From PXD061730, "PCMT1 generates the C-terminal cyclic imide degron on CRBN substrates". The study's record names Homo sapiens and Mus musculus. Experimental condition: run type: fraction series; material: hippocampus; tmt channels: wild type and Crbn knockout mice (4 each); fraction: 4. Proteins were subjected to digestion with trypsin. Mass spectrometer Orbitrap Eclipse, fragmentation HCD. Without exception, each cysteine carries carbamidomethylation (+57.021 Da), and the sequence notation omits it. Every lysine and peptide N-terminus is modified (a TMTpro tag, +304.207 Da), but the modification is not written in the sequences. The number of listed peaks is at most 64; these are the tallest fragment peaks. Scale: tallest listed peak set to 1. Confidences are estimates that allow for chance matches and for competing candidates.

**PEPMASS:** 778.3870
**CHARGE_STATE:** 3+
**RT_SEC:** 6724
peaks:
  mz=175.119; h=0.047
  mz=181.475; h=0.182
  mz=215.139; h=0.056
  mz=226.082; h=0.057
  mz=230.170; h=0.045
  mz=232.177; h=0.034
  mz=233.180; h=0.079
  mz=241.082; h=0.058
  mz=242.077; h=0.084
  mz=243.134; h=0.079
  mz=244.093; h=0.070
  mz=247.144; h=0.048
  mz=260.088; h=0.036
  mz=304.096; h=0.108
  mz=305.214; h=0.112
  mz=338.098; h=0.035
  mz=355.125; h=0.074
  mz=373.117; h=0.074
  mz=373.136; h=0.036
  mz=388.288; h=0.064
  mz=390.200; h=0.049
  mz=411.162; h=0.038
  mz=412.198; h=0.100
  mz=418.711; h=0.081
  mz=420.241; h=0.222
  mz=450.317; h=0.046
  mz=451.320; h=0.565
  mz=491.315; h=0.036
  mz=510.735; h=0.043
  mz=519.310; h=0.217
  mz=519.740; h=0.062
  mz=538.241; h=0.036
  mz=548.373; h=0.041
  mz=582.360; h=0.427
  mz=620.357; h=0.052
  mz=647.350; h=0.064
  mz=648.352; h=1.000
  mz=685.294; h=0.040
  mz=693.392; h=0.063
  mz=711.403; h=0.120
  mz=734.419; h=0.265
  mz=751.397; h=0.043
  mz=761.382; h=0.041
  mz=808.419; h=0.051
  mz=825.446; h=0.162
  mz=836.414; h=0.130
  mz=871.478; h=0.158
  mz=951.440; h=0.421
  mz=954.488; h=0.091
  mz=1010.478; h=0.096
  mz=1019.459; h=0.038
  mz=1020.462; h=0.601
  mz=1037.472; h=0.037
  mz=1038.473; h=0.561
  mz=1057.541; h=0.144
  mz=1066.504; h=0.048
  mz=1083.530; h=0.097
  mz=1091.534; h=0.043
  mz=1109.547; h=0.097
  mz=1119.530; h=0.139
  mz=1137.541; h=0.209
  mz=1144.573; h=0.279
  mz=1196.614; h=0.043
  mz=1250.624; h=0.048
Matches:
1) DVEMGN[Deamidated]SVIEENEMK: near certain
Modifications: deamidation on N6
Mass error: -1.4 ppm
Matched intensity: 73%
Backbone bonds with an ion: 13 of 14
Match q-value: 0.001
Residues whose order the peaks leave open: M4-G5
What each peak is: internal IE-CO = 215.14; internal EN-H2O = 226.08; internal GN[Deamidated]S-H2O = 242.08; internal IE = 243.13; internal EN = 244.09; internal GN[Deamidated]S = 260.09; internal MGN[Deamidated] = 304.10; tag ion = 305.21; internal EEN-H2O = 355.13; internal EEN = 373.14; b1 = 420.24; y1 = 451.32; a2 = 491.32; b2 = 519.31; y2 = 582.36; a3 = 620.36; b3 = 648.35; y3-H2O = 693.39; y3 = 711.40; b4-H2O = 761.38; y4-NH3 = 808.42; y4 = 825.45; b5 = 836.41; b6 = 951.44; y5 = 954.49; a7 = 1010.48; b7-H2O = 1020.46; b7 = 1038.47; y6-NH3 = 1066.50; y6 = 1083.53; a8 = 1109.55; b8-H2O = 1119.53; b8 = 1137.54; y7 = 1196.61; b9 = 1250.62